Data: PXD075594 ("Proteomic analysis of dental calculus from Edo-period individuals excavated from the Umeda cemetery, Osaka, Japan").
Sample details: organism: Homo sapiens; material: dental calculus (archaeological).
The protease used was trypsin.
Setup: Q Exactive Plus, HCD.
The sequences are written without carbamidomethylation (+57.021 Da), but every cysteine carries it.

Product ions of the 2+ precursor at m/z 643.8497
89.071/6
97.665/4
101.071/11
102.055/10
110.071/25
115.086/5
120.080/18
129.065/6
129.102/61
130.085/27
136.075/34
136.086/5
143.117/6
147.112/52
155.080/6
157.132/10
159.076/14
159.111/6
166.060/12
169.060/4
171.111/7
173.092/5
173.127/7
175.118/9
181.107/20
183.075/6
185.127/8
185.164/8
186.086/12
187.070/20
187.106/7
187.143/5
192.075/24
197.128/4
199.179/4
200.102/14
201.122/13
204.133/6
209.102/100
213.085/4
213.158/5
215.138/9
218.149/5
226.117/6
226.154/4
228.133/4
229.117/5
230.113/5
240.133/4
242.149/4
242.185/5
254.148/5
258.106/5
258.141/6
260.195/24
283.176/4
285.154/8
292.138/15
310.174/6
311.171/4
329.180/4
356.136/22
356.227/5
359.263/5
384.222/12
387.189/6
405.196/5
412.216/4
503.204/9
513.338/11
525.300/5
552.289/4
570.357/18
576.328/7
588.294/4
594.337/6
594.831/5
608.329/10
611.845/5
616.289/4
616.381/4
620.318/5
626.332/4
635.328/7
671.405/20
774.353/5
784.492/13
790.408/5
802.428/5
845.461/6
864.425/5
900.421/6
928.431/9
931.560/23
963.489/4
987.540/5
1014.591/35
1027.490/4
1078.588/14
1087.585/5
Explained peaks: 110.071 = imm. H, 120.080 = imm. F, 129.102 = y1-H2O, 130.085 = y1-NH3, 147.112 = y1, 155.080 = int. GP, 159.076 = int. TG, 181.107 = a2, 185.164 = int. VI-CO, 187.143 = int. IT-CO, 197.128 = int. IT-H2O, 209.102 = b2, 213.158 = int. VI, 215.138 = int. IT, 242.185 = y2-H2O, 254.148 = int. PGV, 260.195 = y2, 292.138 = b3-CH4SO, 311.171 = int. GPGV, 356.136 = b3, 359.263 = y3, 503.204 = b4, 513.338 = y5, 552.289 = b5-CH4SO, 570.357 = y6, 576.328 = y11-CH4SO(2+), 588.294 = a5, 608.329 = y11(2+), 611.845 = parent-CH4SO(2+), 616.289 = b5, 635.328 = parent-NH3(2+), 671.405 = y7, 774.353 = b7, 784.492 = y8, 864.425 = b9-CH4SO, 928.431 = b9, 931.560 = y9, 1014.591 = y10-CH4SO, 1027.490 = b10, 1078.588 = y10
Match: AHM(+15.99)FITGPGVIK
Chance of being right: 99%
Chemical formula: C59H95N15O15S
Monoisotopic mass: 1285.6853 Da
Error: -0.3 ppm
Backbone bonds with an ion: 10 of 11
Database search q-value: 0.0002
Observed mass: 1285.685 Da
Residues the ladder does not order: P8-G9